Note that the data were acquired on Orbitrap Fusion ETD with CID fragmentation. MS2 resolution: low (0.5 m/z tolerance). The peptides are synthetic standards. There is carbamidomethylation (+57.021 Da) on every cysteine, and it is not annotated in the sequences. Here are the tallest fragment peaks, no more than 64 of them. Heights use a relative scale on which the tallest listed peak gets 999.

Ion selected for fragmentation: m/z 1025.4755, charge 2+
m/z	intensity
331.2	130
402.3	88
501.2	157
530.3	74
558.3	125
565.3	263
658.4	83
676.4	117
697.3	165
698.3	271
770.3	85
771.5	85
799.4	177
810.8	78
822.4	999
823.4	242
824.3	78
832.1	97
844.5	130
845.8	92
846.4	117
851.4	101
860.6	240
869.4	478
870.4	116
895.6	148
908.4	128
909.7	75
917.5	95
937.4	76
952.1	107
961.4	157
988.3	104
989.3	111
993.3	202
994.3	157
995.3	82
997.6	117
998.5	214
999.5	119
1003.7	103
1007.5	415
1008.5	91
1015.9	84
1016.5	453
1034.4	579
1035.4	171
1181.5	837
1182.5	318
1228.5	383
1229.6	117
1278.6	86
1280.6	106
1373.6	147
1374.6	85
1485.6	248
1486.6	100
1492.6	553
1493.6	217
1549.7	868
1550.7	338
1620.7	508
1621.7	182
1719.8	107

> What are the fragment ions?
331.2	b3
402.3	a4
501.2	b5
530.3	a6
558.3	b6
565.3	y5
698.3	y12++
770.3	b8
810.8	y15++
822.4	y7
823.4	y7 13C
851.4	b9-H2O or y16-H2O++
860.6	y16++
869.4	b9
870.4	b9 13C
909.7	y17++
937.4	y8
998.5	b10-H2O
999.5	b10-H2O 13C
1016.5	prec-H2O++
1034.4	y9
1035.4	y9 13C
1181.5	y10
1182.5	y10 13C
1228.5	b12
1229.6	b12 13C
1280.6	y11
1485.6	b14
1486.6	b14 13C
1492.6	y13
1493.6	y13 13C
1549.7	y14
1550.7	y14 13C
1620.7	y15
1719.8	y16

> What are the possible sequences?
CAVVAGPDVFPDPCPGTYK (confidence 99%)